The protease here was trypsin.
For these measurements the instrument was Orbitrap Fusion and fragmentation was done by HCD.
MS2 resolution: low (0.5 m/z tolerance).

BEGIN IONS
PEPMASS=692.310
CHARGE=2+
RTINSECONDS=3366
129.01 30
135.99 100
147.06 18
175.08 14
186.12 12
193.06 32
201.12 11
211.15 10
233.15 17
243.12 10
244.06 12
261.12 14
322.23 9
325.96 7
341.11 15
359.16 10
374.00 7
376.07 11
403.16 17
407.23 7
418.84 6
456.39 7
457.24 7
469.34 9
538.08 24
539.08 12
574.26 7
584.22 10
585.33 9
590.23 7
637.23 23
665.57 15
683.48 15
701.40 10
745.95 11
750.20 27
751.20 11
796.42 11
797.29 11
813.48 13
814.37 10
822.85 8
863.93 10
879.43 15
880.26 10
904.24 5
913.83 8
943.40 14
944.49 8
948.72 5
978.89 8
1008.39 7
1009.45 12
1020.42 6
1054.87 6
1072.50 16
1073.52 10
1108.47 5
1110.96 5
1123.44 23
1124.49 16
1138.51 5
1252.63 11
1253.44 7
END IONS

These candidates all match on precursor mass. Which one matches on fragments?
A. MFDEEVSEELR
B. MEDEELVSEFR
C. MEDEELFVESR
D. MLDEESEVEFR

Option B, MEDEELVSEFR. b and y ions with a match: 3 for A, 11 for B, 9 for C and 3 for D.

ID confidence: 0.99
Fragment assignments: y1 175.08 | a2 233.15 | b2-H2O 243.12 | b2 261.12 | y2 322.23 | b3 376.07 | y4 538.08 | y5 637.23 | parent-H2O^2+ 683.48 | y6 750.20 | y6 isotope 751.20 | y7 879.43 | y7 isotope 880.26 | y8 1008.39 | y9 1123.44 | y9 isotope 1124.49 | y10 1252.63 | y10 isotope 1253.44